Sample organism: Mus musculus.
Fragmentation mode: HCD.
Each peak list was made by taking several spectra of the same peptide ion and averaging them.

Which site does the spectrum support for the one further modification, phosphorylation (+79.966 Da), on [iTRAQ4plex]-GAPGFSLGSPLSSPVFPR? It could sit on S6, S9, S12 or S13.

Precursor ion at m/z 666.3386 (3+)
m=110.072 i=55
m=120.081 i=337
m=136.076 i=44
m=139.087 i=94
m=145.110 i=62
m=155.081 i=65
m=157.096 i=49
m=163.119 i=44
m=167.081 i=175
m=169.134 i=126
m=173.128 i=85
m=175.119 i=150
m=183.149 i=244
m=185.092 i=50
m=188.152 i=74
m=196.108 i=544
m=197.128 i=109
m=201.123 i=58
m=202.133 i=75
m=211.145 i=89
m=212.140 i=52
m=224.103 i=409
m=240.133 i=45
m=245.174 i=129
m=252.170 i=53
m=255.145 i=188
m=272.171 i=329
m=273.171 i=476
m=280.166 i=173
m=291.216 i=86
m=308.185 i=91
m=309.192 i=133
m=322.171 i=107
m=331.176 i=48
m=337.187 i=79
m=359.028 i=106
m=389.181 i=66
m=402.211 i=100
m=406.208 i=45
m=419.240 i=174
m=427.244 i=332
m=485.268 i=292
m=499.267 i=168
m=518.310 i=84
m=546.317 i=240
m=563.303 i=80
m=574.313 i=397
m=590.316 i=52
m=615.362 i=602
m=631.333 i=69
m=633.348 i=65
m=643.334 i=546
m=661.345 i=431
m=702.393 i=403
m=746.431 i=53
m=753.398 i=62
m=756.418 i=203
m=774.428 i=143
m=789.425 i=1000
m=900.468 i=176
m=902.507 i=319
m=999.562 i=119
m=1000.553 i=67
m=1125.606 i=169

The modification lies on S9, hence [iTRAQ4plex]-GAPGFSLGS[Phospho]PLSSPVFPR. The evidence from b6+ at 661.345 and b7+ at 774.428 fits S9 and not S6. Agreement with y7+ at 789.425, y8+ at 902.507 and y9+ at 999.562 is found for S9 but not for S12. y6+ at 702.393, y7+ at 789.425 and y8+ at 902.507 can be matched with the modification on S9, but not with it on S13.

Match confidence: very high, 99%
Fragment matches:
175.119  y1+
272.171  y2+
419.240  y3+
518.310  y4+
615.362  y5+
308.185  y5++
702.393  y6+
789.425  y7+
902.507  y8+
999.562  y9+
202.133  b1+
273.171  b2+
427.244  b4+
574.313  b5+
661.345  b6+
774.428  b7+
255.145  y2-NH3+
402.211  y3-NH3+
1125.606  y11-H3PO4+
563.303  y11-H3PO4++
643.334  b6-H2O+
756.418  b7-H2O+
900.468  b9-H3PO4+
245.174  a2+
546.317  a5+
633.348  a6+
746.431  a7+
155.081  int PG
157.096  int SP-CO
167.081  int SP-H2O
169.134  int PV-CO
173.128  int SL-CO
183.149  int PL-CO
185.092  int SP
197.128  int PV
201.123  int SL
211.145  int PL
389.181  int PGFS
120.081  Imm-F
145.110  cleaved tag
1000.553  y9+ isotope